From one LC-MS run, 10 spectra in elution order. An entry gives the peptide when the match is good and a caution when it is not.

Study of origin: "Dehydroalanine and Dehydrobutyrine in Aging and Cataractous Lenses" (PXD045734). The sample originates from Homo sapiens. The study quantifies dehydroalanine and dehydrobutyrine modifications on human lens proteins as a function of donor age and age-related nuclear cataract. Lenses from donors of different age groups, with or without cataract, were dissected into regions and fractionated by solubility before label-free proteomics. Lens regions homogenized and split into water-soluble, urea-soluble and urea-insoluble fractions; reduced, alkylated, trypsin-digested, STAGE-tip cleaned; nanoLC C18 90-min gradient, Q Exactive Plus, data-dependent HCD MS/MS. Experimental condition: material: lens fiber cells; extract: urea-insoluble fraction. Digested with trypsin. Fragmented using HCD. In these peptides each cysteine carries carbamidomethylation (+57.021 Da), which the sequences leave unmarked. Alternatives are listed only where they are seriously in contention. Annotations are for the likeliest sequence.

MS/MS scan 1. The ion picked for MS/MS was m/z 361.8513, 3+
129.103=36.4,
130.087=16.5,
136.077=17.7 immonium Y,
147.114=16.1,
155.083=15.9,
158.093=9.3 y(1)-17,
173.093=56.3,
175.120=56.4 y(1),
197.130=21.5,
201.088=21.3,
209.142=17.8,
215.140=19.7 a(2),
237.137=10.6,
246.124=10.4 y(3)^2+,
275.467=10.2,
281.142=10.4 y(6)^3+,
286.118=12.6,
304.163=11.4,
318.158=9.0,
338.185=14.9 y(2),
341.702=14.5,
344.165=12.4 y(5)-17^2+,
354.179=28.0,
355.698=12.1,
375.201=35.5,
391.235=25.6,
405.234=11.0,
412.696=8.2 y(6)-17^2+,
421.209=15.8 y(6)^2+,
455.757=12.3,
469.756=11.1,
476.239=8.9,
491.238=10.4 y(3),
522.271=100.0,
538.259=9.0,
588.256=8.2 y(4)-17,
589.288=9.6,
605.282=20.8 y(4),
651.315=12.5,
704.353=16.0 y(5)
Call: ELHVNH(+15.99)YR, 75%
Observed mass: 1082.532 Da

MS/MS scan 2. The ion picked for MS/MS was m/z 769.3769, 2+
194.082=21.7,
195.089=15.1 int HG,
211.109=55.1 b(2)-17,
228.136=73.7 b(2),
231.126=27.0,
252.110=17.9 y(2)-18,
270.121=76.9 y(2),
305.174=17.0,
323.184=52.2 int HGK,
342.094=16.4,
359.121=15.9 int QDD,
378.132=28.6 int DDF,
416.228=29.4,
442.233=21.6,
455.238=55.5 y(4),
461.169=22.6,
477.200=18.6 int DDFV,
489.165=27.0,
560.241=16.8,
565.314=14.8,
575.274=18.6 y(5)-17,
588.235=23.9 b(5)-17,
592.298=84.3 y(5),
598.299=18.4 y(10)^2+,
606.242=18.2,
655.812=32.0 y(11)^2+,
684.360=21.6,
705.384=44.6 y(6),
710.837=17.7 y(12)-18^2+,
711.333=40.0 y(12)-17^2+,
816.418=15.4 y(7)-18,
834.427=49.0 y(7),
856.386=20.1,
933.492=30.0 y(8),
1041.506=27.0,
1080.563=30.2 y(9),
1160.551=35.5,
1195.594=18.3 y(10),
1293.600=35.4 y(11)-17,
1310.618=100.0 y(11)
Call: VQDDFVEIHGKHN, 99%
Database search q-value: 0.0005 | Protein: Alpha-crystallin A chain (CRYAA, P02489) | Observed mass: 1536.739 Da

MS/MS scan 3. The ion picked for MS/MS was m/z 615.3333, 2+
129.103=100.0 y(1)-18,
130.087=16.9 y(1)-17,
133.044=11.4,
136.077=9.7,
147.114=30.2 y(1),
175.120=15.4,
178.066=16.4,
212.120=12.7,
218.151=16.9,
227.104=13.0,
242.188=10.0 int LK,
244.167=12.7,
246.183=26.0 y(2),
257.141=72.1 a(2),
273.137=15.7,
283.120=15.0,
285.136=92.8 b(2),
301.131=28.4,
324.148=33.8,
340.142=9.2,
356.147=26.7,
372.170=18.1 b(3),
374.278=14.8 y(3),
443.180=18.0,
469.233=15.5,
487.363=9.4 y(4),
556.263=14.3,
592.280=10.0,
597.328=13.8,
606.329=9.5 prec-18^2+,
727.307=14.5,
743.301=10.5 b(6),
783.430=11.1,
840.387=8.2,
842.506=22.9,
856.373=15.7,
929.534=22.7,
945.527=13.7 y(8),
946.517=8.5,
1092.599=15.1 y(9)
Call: HFSP(+15.99)EELKVK, 55% / H(+15.99)FSPEELKVK, 5%
Observed mass: 1228.652 Da

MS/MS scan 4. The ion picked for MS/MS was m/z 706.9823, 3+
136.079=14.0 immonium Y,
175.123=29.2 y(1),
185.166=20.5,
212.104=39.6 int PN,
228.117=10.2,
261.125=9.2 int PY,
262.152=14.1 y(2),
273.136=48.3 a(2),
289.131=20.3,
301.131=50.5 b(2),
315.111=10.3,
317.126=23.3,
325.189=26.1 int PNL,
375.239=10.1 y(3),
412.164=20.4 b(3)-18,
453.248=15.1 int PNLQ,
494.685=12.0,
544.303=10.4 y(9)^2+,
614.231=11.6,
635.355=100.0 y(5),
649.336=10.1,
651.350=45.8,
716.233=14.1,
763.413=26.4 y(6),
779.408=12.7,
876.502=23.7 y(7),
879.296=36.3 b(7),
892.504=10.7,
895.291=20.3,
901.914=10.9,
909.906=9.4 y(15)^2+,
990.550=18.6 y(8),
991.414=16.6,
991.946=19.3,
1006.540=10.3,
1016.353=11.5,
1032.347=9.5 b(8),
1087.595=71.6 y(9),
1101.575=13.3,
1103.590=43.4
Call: HYECSSDH(+15.99)PNLQPYLSR, 45% / HYECSSDHPNLQP(+15.99)YLSR, 15% / HYECSSDHP(+15.99)NLQPYLSR, 5%
Observed mass: 2117.925 Da

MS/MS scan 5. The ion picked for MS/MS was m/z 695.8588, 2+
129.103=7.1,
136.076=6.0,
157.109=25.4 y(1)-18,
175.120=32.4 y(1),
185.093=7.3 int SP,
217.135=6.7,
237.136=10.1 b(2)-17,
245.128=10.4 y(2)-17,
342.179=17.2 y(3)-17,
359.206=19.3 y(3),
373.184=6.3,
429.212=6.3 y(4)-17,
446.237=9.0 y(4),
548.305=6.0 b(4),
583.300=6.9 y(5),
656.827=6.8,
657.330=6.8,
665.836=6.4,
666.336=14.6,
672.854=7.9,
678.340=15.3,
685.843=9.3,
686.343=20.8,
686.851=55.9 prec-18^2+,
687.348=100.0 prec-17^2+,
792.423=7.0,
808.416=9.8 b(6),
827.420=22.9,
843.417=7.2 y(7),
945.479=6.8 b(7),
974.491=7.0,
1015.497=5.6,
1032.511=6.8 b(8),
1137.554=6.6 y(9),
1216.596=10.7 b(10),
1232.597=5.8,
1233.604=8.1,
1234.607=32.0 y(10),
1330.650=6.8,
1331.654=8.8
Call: RPFFP(+15.99)FHSPSR, 60%
Observed mass: 1389.703 Da

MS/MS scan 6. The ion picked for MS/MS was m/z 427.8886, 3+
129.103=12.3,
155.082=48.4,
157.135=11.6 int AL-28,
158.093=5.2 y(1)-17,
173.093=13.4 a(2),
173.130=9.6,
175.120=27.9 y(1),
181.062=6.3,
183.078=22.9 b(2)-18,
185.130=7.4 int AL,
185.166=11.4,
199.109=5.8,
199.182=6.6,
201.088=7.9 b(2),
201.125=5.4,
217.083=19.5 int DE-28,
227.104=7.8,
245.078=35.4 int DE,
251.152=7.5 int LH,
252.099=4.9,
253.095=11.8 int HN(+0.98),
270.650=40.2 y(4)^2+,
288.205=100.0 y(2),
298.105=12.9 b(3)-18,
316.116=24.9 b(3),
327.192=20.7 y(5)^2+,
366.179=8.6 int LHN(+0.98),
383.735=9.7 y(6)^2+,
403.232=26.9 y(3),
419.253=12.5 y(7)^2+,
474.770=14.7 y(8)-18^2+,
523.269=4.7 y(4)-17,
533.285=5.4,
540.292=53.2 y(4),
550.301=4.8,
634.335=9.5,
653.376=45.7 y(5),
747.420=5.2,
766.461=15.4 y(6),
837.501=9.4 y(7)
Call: EADEALLHN(+0.98)LR, 99%
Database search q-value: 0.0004 | Protein: Filensin (BFSP1, Q12934) | Observed mass: 1280.644 Da

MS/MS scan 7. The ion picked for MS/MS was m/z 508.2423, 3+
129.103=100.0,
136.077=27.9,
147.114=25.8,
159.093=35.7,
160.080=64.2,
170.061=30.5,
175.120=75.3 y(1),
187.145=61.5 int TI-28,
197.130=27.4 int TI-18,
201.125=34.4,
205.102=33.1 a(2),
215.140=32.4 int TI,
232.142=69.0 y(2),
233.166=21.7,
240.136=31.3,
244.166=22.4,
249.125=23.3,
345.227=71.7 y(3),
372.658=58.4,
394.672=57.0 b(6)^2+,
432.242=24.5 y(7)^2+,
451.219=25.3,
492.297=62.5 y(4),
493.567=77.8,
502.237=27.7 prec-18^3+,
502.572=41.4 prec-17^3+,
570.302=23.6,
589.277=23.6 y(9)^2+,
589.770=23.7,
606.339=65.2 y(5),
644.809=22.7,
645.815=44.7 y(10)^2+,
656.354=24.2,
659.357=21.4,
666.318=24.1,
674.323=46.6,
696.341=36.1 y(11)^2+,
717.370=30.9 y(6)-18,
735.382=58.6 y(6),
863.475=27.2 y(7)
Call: MTIFEKENFIGR plus a calcium ion in place of two protons (+37.947 Da), site not determined, 90%
Protein: Beta-crystallin A3 (CRYBA1, P05813) | Observed mass: 1521.705 Da

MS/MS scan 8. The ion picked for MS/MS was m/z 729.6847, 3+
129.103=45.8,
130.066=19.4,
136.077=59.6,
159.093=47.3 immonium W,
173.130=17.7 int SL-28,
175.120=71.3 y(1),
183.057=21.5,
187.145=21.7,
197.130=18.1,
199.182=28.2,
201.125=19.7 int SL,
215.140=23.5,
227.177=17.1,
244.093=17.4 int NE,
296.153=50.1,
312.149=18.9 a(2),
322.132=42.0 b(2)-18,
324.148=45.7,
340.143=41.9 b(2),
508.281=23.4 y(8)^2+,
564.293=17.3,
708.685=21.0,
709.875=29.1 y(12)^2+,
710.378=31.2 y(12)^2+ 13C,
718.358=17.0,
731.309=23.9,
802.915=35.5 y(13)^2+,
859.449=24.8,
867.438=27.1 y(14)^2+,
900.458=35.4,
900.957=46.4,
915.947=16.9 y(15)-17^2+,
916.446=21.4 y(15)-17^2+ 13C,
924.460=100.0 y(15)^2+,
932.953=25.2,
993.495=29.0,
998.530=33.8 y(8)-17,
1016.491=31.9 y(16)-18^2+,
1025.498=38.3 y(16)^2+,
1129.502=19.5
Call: HW(+15.99)NEWGAFQPQMQSLRR, 35%
Observed mass: 2186.032 Da

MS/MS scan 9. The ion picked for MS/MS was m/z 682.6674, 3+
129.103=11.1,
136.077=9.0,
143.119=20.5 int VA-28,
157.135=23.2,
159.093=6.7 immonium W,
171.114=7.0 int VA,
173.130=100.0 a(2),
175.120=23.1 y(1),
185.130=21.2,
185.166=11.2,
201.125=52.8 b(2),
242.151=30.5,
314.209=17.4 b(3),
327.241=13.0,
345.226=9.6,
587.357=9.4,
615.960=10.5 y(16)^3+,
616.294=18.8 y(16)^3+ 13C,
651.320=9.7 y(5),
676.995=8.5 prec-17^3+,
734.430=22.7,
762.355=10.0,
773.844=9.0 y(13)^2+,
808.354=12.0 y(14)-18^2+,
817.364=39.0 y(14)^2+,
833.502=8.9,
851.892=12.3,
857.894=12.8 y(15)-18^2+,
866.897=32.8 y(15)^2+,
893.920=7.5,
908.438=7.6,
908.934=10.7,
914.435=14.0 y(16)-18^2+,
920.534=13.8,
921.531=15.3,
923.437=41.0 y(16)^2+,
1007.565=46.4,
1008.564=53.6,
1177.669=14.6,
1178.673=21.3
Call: SIIVSAGPWVAFEQSNFR with a calcium ion in place of two protons (+37.947 Da); the site is not settled, 40%
Observed mass: 2044.980 Da

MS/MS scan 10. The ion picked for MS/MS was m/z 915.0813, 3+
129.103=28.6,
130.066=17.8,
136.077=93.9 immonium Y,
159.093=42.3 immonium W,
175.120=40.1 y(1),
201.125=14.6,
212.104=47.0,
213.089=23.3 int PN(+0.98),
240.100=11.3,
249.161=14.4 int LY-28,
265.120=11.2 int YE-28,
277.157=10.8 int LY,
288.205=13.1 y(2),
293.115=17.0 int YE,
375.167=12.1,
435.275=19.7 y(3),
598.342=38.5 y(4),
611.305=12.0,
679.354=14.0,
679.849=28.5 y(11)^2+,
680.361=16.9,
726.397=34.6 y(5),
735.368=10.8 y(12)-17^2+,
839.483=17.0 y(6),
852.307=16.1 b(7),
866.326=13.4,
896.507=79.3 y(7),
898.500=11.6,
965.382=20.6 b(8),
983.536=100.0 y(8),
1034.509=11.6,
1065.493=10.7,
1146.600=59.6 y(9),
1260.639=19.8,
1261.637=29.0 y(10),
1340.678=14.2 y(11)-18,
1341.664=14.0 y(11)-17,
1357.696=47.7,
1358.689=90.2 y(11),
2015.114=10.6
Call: VDSGCWM(+15.99)LYEQPN(+0.98)YSGLQYFLR, 55% / VDSGCWM(+15.99)LYEQ(+0.98)PNYSGLQYFLR, 25% / VDSGCW(+15.99)MLYEQPN(+0.98)YSGLQYFLR, 10%
Protein: Gamma-crystallin D (CRYGD, P07320) | Observed mass: 2742.222 Da